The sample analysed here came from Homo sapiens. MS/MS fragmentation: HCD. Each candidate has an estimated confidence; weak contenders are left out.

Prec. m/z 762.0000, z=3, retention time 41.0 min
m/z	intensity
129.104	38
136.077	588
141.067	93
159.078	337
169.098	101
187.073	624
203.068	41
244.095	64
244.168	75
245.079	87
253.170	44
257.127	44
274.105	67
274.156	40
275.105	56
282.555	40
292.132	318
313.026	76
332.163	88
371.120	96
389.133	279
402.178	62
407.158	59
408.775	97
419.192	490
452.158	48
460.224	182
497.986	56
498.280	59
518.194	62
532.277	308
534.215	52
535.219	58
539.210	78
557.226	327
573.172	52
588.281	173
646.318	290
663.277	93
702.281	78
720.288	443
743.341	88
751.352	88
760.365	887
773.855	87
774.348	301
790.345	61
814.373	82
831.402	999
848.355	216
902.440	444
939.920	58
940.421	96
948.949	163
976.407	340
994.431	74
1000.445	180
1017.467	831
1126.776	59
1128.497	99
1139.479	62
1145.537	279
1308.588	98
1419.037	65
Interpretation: GESDPAYQQYQDAANNLRED
P(correct): 99%
Also possible: none close
Elemental formula: C94H138N28O39
Mass error: +4.6 ppm
Protein: Protein disulfide-isomerase A4 (PDIA4, P13667)
Species: Homo sapiens
Precursor neutral mass: 2282.978 Da
Residues whose order the peaks leave open: G1-E2, P5-A6, R18-D20
Annotated peaks:
m/z 831.402: y7
m/z 760.365: y6
m/z 1017.467: y9
m/z 187.073: b2
m/z 136.077: immonium Y
m/z 419.192: y3
m/z 902.440: y8
m/z 720.288: b7
m/z 976.407: b9
m/z 159.078: a2
m/z 557.226: b6
m/z 292.132: YQ internal
m/z 532.277: y4
m/z 774.348: y13-NH3++
m/z 646.318: y5
m/z 1145.537: y10
m/z 389.133: b4
m/z 848.355: b8
m/z 460.224: PAYQ internal
m/z 1000.445: y9-NH3
m/z 588.281: PAYQQ internal
m/z 169.098: PA internal
m/z 1128.497: y10-NH3
m/z 1308.588: y11
m/z 371.120: b4-H2O
m/z 940.421: y16-NH3++ isotope
m/z 743.341: y6-NH3
m/z 332.163: PAY internal
m/z 751.352: PAYQQY internal
m/z 773.855: y13-H2O++
m/z 245.079: y2-H2O
m/z 814.373: y7-NH3
m/z 539.210: b6-H2O
m/z 702.281: b7-H2O
m/z 274.105: b3
m/z 244.095: QD internal
m/z 1139.479: b10
m/z 498.280: NNLR internal
m/z 407.158: YQD internal
m/z 939.920: y16-NH3++
m/z 535.219: QYQD internal
m/z 257.127: QQ internal
m/z 203.068: SD internal